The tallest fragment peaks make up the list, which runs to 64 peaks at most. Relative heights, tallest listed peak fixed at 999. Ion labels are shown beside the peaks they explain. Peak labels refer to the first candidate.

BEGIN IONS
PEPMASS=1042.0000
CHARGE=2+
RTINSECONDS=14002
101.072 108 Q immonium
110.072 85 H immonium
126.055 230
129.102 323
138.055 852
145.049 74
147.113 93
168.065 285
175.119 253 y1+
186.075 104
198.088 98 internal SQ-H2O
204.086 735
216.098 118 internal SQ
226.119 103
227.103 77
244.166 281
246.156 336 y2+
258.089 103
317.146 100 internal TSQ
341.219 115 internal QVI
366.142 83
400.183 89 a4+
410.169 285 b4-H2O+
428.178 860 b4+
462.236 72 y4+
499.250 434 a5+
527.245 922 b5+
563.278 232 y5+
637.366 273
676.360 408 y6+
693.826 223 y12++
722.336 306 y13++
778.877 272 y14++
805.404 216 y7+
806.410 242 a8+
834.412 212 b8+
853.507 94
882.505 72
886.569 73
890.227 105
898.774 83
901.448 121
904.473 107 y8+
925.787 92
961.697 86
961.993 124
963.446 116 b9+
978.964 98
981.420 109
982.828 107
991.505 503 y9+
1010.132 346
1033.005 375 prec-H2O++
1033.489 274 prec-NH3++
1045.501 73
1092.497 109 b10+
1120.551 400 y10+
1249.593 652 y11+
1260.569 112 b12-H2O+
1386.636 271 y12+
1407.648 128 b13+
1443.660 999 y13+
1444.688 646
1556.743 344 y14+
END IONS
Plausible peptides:
#1 [Gln->pyro-Glu]-QTSQVIGHEESVELTSEAR (confidence 99%)
Mass error: -0.5 ppm
Cleavages seen: 14 of 18
Order not fixed by the main ion series: Q1-Q4, S16-E17

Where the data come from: The origin of the sample is Homo sapiens. The sample: material: ejaculated spermatozoa. Protease for the digest: trypsin. Fragmentation: HCD.